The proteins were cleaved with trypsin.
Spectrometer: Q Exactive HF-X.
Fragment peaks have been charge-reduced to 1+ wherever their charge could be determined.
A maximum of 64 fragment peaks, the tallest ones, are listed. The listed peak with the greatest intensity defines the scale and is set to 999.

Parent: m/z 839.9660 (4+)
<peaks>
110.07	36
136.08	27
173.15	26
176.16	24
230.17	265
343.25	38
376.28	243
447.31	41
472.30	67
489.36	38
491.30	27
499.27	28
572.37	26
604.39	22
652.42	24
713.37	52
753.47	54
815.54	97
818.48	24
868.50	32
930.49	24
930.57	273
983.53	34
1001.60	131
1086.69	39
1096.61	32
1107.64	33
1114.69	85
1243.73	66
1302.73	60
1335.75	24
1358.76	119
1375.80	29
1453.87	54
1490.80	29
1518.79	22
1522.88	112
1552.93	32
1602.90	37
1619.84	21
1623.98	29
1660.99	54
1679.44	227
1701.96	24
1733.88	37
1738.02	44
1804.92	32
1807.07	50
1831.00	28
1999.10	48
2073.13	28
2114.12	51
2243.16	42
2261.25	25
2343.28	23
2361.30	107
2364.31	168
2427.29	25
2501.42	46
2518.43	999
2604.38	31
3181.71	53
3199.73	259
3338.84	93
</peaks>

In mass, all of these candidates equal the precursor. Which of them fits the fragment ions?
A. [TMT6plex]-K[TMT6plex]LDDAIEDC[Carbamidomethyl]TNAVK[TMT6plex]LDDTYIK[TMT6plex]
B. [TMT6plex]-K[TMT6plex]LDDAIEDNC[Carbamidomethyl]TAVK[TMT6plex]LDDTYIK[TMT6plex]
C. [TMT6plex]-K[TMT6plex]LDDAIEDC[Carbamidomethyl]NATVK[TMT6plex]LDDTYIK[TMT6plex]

The answer is [TMT6plex]-K[TMT6plex]LDDAIEDC[Carbamidomethyl]TNAVK[TMT6plex]LDDTYIK[TMT6plex], option A. Series b and y, matched ions: 27 for A, 24 for B and 23 for C.

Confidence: 99%
Explained peaks:
376.28 → y1
489.36 → y2
652.42 → y3
753.47 → y4
868.50 → y5
983.53 → y6
1096.61 → y7
1453.87 → y8
1552.93 → y9
1623.98 → y10
1738.02 → y11
1999.10 → y13
2114.12 → y14
2243.16 → y15
2427.29 → y17
815.54 → b3
930.57 → b4
1001.60 → b5
1114.69 → b6
1243.73 → b7
1358.76 → b8
1518.79 → b9
1619.84 → b10
1733.88 → b11
1804.92 → b12
2261.25 → b14
2604.38 → b17
1086.69 → a6
1490.80 → a9
136.08 → Imm-Y
230.17 → tag ion